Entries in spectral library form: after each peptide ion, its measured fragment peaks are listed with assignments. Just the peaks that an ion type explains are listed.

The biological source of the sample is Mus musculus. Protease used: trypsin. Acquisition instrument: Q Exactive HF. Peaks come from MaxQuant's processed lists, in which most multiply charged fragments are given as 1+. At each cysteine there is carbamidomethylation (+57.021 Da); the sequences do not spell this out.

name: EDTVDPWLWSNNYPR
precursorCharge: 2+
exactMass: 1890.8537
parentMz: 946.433
peak_list:
  159.092: 13  # imm. W
  227.066: 5  # b2-18
  245.078: 8  # b2
  272.172: 21  # y2
  284.139: 22  # internal PW
  328.113: 22  # b3-18
  427.182: 5  # b4-18
  666.831: 7  # y10(2+)
  750.350: 49  # y6
  936.432: 68  # y7
  1049.516: 23  # y8
  1332.645: 100  # y10
  1447.672: 56  # y11
Confidence: almost certain, 99%

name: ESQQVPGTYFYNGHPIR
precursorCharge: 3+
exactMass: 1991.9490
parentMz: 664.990
peak_list:
  175.119: 15  # y1
  199.072: 3  # b2-18
  288.203: 4  # y2
  325.187: 2  # internal QVP
  327.130: 13  # b3-18
  344.157: 5  # internal SQQ
  385.255: 17  # y3
  455.189: 6  # b4-18
  473.198: 5  # b4
  693.382: 9  # y6
  856.442: 14  # y7
  1003.514: 21  # y8
  1166.574: 3  # y9
  1421.696: 100  # y12
Confidence: almost certain, 98%

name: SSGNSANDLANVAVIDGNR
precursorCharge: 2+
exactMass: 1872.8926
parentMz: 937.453
peak_list:
  175.071: 3  # b2
  175.119: 6  # y1
  185.129: 2  # internal LA
  202.082: 2  # internal NS
  301.114: 3  # internal AND
  346.135: 11  # b4
  346.183: 70  # y3
  415.155: 4  # b5-18
  461.210: 41  # y4
  486.194: 6  # b6-18
  487.180: 4  # b6-17
  574.294: 65  # y5
  673.362: 36  # y6
  733.275: 6  # b8
  744.400: 100  # y7
  829.338: 5  # b9-17
  843.467: 45  # y8
  917.404: 3  # b10
  957.511: 61  # y9
  1028.547: 99  # y10
  1112.492: 9  # b12-18
  1130.511: 6  # b12
  1141.632: 49  # y11
  1239.623: 3  # y12-17
  1256.659: 28  # y12
  1370.702: 64  # y13
  1441.743: 31  # y14
  1528.764: 10  # y15
Confidence: almost certain, 99%